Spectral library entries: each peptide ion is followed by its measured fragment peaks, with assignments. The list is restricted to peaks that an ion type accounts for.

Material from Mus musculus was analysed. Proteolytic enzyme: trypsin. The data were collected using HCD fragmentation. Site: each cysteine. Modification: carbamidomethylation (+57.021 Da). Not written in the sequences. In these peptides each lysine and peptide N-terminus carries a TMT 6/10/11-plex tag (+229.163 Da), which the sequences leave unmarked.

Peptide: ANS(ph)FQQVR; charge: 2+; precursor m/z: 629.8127
m/z 101.072 (I 18) = imm. Q
m/z 112.088 (I 9) = imm. R-NH3
m/z 120.081 (I 9) = imm. F
m/z 158.093 (I 12) = y(1)-NH3
m/z 175.119 (I 40) = y(1)
m/z 230.171 (I 35) = whole tag
m/z 257.161 (I 3) = y(2)-NH3
m/z 273.213 (I 15) = a(1)
m/z 274.188 (I 7) = y(2)
m/z 301.208 (I 15) = b(1)
m/z 415.251 (I 10) = b(2)
m/z 484.273 (I 15) = b(3)-H3PO4
m/z 580.824 (I 100) = p-H3PO4++
m/z 677.374 (I 10) = y(5)
m/z 746.395 (I 7) = y(6)-H3PO4
m/z 759.399 (I 10) = b(5)-H3PO4
m/z 860.438 (I 8) = y(7)-H3PO4
m/z 887.456 (I 8) = b(6)-H3PO4
ID confidence: secure, 99%

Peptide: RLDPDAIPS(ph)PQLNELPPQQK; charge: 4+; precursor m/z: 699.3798
m/z 226.083 (I 13) = internal-NE-H2O
m/z 226.119 (I 33) = internal-PQ
m/z 230.171 (I 40) = whole tag
m/z 244.093 (I 12) = internal-NE
m/z 307.696 (I 100) = b(3)++
m/z 357.177 (I 10) = internal-LNE
m/z 365.228 (I 29) = y(4)++
m/z 376.276 (I 32) = y(1)
m/z 413.755 (I 99) = y(5)++
m/z 449.255 (I 21) = b(6)++
m/z 487.310 (I 11) = y(2)-NH3
m/z 504.337 (I 38) = y(2)
m/z 505.797 (I 57) = b(7)++
m/z 588.834 (I 25) = b(9)-H3PO4++
m/z 614.384 (I 55) = b(3)
m/z 632.393 (I 21) = y(3)
m/z 701.388 (I 14) = b(11)-H3PO4++
m/z 701.890 (I 15) = b(11)-H3PO4++ isotope
m/z 729.448 (I 53) = y(4)
m/z 826.495 (I 49) = y(5)
m/z 897.502 (I 27) = b(6)
m/z 982.590 (I 32) = a(7)
m/z 1010.587 (I 47) = b(7)
m/z 1176.654 (I 10) = b(9)-H3PO4
ID confidence: secure, 99%

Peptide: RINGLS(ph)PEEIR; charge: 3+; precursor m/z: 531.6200
m/z 102.056 (I 18) = imm. E
m/z 112.088 (I 16) = imm. R-NH3
m/z 158.093 (I 26) = y(1)-NH3
m/z 175.120 (I 92) = y(1)
m/z 193.640 (I 20) = b(1)++
m/z 227.103 (I 13) = internal-PE
m/z 230.171 (I 19) = whole tag
m/z 271.177 (I 13) = y(2)-NH3
m/z 288.204 (I 96) = y(2)
m/z 335.714 (I 42) = b(4)++
m/z 356.146 (I 21) = internal-PEE
m/z 392.255 (I 13) = b(5)++
m/z 417.246 (I 20) = y(3)
m/z 426.767 (I 85) = b(6)-H3PO4++
m/z 475.294 (I 13) = b(7)-H3PO4++
m/z 482.331 (I 19) = b(2)-NH3
m/z 498.960 (I 100) = p-H3PO4+++
m/z 539.815 (I 48) = b(8)-H3PO4++
m/z 546.290 (I 20) = y(4)
m/z 596.373 (I 14) = b(3)-NH3
m/z 604.336 (I 39) = b(9)-H3PO4++
m/z 643.343 (I 53) = y(5)
m/z 653.394 (I 38) = b(4)-NH3
m/z 712.363 (I 12) = y(6)-H3PO4
ID confidence: secure, 99%